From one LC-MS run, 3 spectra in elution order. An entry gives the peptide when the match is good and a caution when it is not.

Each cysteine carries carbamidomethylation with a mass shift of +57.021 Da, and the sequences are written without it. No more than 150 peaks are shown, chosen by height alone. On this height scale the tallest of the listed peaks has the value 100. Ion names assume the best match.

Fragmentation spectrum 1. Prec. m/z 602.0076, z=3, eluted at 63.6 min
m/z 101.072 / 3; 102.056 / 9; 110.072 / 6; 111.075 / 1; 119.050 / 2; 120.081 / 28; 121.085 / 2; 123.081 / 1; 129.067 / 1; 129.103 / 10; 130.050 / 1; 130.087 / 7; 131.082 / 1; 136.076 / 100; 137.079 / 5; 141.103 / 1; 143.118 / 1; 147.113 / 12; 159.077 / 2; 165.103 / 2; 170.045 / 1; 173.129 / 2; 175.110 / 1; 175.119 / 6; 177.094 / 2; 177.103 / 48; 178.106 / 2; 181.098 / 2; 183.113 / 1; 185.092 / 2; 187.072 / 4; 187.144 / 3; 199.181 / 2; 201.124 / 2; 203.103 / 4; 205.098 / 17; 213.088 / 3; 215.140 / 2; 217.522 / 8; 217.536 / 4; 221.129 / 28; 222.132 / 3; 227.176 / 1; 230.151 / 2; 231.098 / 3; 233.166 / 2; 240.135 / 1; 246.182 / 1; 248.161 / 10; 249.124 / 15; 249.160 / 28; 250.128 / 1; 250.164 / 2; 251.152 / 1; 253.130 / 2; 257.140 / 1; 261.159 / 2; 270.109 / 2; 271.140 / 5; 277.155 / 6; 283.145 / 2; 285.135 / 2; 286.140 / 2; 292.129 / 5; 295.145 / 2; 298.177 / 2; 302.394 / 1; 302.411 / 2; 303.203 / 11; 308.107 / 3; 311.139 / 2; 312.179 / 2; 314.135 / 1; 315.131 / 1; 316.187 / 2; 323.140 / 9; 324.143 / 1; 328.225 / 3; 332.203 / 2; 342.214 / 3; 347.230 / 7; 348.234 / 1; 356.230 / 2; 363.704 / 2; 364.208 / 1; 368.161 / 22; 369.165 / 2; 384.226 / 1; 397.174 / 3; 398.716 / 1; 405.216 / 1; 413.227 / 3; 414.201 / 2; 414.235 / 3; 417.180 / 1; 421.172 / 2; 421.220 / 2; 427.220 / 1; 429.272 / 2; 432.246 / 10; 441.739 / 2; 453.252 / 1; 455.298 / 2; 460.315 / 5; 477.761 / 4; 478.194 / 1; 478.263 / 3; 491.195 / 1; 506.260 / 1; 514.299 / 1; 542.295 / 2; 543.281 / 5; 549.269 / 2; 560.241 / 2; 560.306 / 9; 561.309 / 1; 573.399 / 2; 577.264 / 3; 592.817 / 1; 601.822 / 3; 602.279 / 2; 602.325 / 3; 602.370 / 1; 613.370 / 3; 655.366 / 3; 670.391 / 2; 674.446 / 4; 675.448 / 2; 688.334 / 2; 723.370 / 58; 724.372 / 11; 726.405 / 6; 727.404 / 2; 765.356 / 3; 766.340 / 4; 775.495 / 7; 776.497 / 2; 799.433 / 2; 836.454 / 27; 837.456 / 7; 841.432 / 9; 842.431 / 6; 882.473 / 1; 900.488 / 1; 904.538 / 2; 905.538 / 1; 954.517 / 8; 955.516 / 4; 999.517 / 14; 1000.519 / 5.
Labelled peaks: 147.113 = y1 | 248.161 = y2 | 347.230 = y3 | 460.315 = y4 | 573.399 = y5 | 674.446 = y6 | 775.495 = y7 | 904.538 = y8 | 342.214 = b2 | 455.298 = b3 | 613.370 = b5 | 670.391 = b6 | 799.433 = b7 | 900.488 = b8 | 129.103 = y1-H2O | 130.087 = y1-NH3 | 230.151 = y2-H2O | 882.473 = b8-H2O | 441.739 = b8-H2O++ | 506.260 = b9-H2O++ | 102.056 = E immonium | 348.234 = y3 isotope | 675.448 = y6 isotope | 776.497 = y7 isotope | 905.538 = y8 isotope
Top hit: VK(gg)LSAGETETTLLVTK
Probability: 90%
Modified residues: a diglycine remnant of ubiquitin on K2
Chemical formula: C78H138N20O28
Calculated monoisotopic mass: 1802.9989 Da
Bonds covered: 13 of 15
Protein: GATOR2 complex protein MIOS (MIOS, Q9NXC5)
Protein positions: 161-176
Observed mass: 1803.001 Da

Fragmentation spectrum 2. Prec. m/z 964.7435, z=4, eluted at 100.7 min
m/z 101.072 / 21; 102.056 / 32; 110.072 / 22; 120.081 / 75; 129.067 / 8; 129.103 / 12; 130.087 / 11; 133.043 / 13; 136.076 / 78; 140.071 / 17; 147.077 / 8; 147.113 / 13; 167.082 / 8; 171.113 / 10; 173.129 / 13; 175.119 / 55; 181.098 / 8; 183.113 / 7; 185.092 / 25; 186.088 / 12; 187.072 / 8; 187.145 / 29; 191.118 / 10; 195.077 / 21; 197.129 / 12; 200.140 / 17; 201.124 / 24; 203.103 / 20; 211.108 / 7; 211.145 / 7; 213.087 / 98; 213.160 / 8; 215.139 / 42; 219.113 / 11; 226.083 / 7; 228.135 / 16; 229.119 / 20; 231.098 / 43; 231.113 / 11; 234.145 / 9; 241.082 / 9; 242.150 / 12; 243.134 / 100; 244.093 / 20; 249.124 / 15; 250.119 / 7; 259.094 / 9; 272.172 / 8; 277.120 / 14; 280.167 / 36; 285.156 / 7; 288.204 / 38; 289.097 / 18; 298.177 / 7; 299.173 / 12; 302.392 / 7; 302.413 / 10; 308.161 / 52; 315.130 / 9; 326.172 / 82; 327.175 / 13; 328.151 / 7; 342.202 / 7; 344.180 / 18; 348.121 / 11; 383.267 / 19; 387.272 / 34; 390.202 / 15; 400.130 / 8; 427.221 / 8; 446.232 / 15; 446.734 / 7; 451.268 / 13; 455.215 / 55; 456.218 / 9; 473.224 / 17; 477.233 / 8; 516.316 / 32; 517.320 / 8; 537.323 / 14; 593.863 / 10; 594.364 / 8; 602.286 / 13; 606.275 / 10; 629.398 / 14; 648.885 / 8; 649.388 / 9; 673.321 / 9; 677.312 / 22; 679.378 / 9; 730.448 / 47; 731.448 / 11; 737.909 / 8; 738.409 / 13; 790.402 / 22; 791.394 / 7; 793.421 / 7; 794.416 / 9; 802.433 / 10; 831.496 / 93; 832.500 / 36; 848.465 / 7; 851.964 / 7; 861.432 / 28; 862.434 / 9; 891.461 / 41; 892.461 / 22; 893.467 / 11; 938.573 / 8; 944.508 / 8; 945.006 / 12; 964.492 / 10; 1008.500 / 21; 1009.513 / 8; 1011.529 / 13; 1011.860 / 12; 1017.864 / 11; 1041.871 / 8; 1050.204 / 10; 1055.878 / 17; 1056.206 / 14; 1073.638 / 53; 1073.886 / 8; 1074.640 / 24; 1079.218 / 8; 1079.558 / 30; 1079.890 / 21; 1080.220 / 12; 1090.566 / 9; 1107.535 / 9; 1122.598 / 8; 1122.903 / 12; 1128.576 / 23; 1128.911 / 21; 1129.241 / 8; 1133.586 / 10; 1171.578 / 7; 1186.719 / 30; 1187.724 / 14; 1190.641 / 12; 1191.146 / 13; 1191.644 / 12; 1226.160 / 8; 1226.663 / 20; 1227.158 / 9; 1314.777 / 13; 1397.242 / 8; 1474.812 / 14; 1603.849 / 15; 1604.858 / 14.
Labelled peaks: 175.119 = y1 | 288.204 = y2 | 387.272 = y3 | 516.316 = y4 | 629.398 = y5 | 730.448 = y6 | 831.496 = y7 | 1073.638 = y8 | 537.323 = y8++ | 1186.719 = y9 | 593.863 = y9++ | 1314.777 = y10 | 1474.812 = y11 | 737.909 = y11++ | 1603.849 = y12 | 802.433 = y12++ | 851.964 = y13++ | 944.508 = y15++ | 1190.641 = y19++ | 1226.160 = y20++ | 1079.218 = y27+++ | 231.098 = b2 | 344.180 = b3 | 473.224 = b4 | 648.885 = y10-H2O++ | 793.421 = y12-H2O++ | 213.087 = b2-H2O | 326.172 = b3-H2O | 455.215 = b4-H2O | 602.286 = b5-H2O | 673.321 = b6-H2O | 102.056 = a1 | 203.103 = a2 | 964.492 = parent++++ | 171.113 = int(VA) | 186.088 = int(GQ) | 187.072 = int(AD) | 187.145 = int(TL-CO) | 191.118 = int(FA-CO) | 197.129 = int(TL-H2O) | 200.140 = int(QV-CO) | 201.124 = int(VE-CO) | 211.108 = int(VE-H2O) | 213.160 = int(VL) | 215.139 = int(TL) | 219.113 = int(FA) | 228.135 = int(QV) | 229.119 = int(VE) | 242.150 = int(QL) | 243.134 = int(LE) | 244.093 = int(DQ) | 249.124 = int(EF-CO) | 277.120 = int(EF) | 285.156 = int(GQV) | 289.097 = int(CQ) | 299.173 = int(QVA) | 315.130 = int(ADQ) | 342.202 = int(LEV) | 390.202 = int(LEF) | 101.072 = Q immonium | 110.072 = H immonium | 120.081 = F immonium | 133.043 = C(cam) immonium | 327.175 = b3-H2O isotope | 456.218 = b4-H2O isotope | 517.320 = y4 isotope | 594.364 = y9++ isotope | 649.388 = y10-H2O++ isotope | 731.448 = y6 isotope | 738.409 = y11++ isotope | 832.500 = y7 isotope | 945.006 = y15++ isotope | 1074.640 = y8 isotope | 1079.558 = y27+++ isotope | 1079.890 = y27+++ 2nd isotope | 1080.220 = y27+++ 3rd isotope | 1187.724 = y9 isotope | 1191.146 = y19++ isotope | 1191.644 = y19++ 2nd isotope | 1226.663 = y20++ isotope | 1227.158 = y20++ 2nd isotope | 1604.858 = y12 isotope
Top hit: ETLEFADQENQVAHLELGQVECQLK(gg)TTLEVLR picked at isotope +1
Probability: 85%
Modified residues: a diglycine remnant of ubiquitin on K25
Chemical formula: C165H268N46O58S
Calculated monoisotopic mass: 3853.9156 Da
Bonds covered: 20 of 31
Protein: Sperm-associated antigen 5 (SPAG5, Q96R06)
Protein positions: 801-832
Observed mass: 3854.945 Da (M+1 peak)

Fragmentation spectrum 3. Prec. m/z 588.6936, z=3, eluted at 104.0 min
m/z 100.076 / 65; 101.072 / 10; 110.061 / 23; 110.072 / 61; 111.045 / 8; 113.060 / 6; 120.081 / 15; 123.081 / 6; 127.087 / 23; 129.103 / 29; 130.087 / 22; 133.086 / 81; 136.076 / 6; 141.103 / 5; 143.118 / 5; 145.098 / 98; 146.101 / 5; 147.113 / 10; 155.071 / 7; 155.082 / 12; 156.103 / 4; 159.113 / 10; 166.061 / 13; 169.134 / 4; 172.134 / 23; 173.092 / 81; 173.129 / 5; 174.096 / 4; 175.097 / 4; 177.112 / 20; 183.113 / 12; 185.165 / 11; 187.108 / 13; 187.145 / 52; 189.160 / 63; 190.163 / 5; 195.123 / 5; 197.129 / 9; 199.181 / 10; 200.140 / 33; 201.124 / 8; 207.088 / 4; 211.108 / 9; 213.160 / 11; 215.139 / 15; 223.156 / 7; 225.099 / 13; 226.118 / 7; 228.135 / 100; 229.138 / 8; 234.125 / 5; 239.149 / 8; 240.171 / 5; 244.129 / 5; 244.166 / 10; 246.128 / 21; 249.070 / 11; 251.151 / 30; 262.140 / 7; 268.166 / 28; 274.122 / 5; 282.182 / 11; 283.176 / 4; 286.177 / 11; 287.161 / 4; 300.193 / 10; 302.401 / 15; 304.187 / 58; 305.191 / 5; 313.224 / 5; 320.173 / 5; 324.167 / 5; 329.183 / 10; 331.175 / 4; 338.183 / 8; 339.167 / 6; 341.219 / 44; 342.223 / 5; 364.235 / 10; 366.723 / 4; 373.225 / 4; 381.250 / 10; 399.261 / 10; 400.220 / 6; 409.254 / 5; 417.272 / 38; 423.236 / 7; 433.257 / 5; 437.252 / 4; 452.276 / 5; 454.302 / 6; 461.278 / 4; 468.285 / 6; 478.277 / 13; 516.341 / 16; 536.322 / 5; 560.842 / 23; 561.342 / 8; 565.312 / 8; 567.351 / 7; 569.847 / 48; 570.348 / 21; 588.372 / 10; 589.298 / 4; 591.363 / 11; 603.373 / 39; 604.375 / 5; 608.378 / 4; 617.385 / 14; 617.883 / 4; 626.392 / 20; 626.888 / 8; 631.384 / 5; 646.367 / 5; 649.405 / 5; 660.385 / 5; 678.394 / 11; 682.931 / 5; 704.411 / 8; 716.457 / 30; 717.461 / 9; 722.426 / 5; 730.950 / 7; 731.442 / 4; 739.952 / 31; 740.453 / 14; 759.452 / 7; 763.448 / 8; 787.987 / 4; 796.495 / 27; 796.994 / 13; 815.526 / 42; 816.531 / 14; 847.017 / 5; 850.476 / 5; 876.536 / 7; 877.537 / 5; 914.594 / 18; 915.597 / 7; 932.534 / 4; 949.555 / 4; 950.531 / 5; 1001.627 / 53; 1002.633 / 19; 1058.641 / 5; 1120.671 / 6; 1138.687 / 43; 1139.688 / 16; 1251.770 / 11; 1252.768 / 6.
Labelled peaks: 147.113 = y1 | 244.166 = y2 | 187.108 = y3++ | 1138.687 = y10 | 569.847 = y10++ | 1251.770 = y11 | 847.017 = y15++ | 173.092 = b2 | 626.392 = b6 | 796.495 = b8 | 129.103 = y1-H2O | 130.087 = y1-NH3 | 1120.671 = y10-H2O | 560.842 = y10-H2O++ | 617.385 = y11-H2O++ | 787.987 = y14-NH3++ | 155.082 = b2-H2O | 283.176 = b3-H2O | 608.378 = b6-H2O | 145.098 = a2 | 329.183 = int(AEK) | 341.219 = int(KVP(ox)) | 454.302 = int(KVP(ox)L) | 468.285 = int(EKPL) | 146.101 = a2 isotope | 174.096 = b2 isotope | 342.223 = int(KVP(ox)) isotope | 561.342 = y10-H2O++ isotope | 570.348 = y10++ isotope | 617.883 = y11-H2O++ isotope | 1139.688 = y10 isotope | 1252.768 = y11 isotope
Top hit: ATKVP(ox)LVAEKPLKEPK
Probability: 60%
Observed mass: 1763.059 Da

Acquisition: Organism: Homo sapiens. Recorded for this sample: strain: U2OS; material: cells; treatment: MG132 (proteasome inhibitor); dose: 10 µM; time: 4 h; medium: DMEM with 10% fetal bovine serum; extract: diGly (K-ε-GG) antibody enrichment; fraction: pool P2. The sample was digested using trypsin. The peptide ions were fragmented by HCD; the mass spectrometer was Q Exactive.